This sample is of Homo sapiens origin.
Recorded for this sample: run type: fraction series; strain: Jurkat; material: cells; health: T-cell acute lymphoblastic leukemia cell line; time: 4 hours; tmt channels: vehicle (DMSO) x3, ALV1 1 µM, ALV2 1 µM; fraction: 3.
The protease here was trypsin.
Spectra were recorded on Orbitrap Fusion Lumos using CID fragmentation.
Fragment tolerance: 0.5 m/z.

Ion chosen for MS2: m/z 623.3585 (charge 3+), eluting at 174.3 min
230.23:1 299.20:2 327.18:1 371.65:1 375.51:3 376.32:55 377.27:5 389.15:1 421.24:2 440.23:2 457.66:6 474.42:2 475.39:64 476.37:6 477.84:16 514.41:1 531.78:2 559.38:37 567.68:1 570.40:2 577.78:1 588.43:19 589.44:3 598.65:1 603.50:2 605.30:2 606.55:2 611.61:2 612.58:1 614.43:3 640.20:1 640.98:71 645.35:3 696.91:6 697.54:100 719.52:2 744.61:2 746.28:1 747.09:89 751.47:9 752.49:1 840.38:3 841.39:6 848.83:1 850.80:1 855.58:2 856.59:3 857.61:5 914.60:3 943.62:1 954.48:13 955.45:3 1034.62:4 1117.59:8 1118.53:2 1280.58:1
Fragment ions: b10++ = 697.54; b11++ = 747.09; b9++ = 640.98; y2 = 475.39; y1 = 376.32; b8++ = 559.38; y3 = 588.43; b7++ = 477.84; b7 = 954.48; y4 = 751.47; b8 = 1117.59; y2 13C = 476.37; b6 = 841.39; y1 13C = 377.27; y5 = 914.60; y3 13C = 589.44; b4 = 645.35; b7 13C = 955.45; y3-H2O = 570.40; b6++ = 421.24; y8-H2O++ = 603.50; b8 13C = 1118.53; y4 13C = 752.49
Proposed peptide: [+229.1629]-DNGEPVIYYLVK[+229.1629]
Certainty: 99%
Modified residues: a TMT 6/10/11-plex tag on the N-terminus and a TMT 6/10/11-plex tag on K12
Molecular formula: C82[13C]8H140N16[15N]2O24
Explained intensity: 88%
Cleavages seen: 7 of 11
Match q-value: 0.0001
Protein: Chromodomain-helicase-DNA-binding protein 8 (CHD8, Q9HCK8)
Location: 739-750
Observed mass: 1867.054 Da
Order not shown by the fragments: D1-E4, P5-V6